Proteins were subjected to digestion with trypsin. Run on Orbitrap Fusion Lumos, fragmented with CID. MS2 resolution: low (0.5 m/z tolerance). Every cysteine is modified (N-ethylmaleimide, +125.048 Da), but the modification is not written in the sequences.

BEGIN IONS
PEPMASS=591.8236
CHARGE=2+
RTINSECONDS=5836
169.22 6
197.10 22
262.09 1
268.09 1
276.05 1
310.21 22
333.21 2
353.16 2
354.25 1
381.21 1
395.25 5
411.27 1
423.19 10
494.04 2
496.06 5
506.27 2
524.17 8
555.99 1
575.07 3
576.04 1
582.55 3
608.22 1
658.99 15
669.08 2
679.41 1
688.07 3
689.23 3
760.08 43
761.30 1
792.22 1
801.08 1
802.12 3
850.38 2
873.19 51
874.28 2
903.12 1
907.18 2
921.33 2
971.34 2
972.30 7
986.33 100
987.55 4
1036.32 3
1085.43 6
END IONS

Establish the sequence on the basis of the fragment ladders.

The precursor appears at m/z 591.8236 with charge 2+; its neutral mass is 1181.633 Da.

The y ions, taken from the C-terminus, build up from water plus a proton (19.018):
y 496.06: +477.04 = an unresolved gap
y 658.99: +162.93 = Y
y 760.08: +101.09 = T
y 873.19: +113.11 = L/I
y 986.33: +113.14 = L/I
y 1085.43: +99.10 = V
Last y ion to MH+: 97.21 = P

The b series is read from the N-terminus and starts from a proton (1.007):
b2 197.10: +196.09 = a gap, perhaps P + V
b3 310.21: +113.11 = L/I
b4 423.19: +112.98 = L/I
b5 524.17: +100.98 = T
b 1036.32: +512.15 = an unresolved gap
From the final b ion to the full peptide (MH+, water subtracted): 128.31 = K/Q

b 1036.32 plus y 496.06 differs from the neutral mass plus two protons by 348.73 = a gap, perhaps W + Y

So far the sequence reads PVLLTY[348.73 Da](K/Q), with masses in place of the unread parts. I and L are not distinguished.

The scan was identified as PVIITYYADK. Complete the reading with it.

YAD accounts for the 348.73 gap (calc. 349.127).
The peptide's calculated mass is 1181.633 Da.

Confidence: 99%
Peak labels:
496.06	y4
658.99	y5
760.08	y6
873.19	y7
986.33	y8
1085.43	y9
197.10	b2
310.21	b3
423.19	b4
524.17	b5
1036.32	b9
506.27	b5-H2O
669.08	b6-H2O
395.25	a4
582.55	precursor-H2O^2
874.28	y7 13C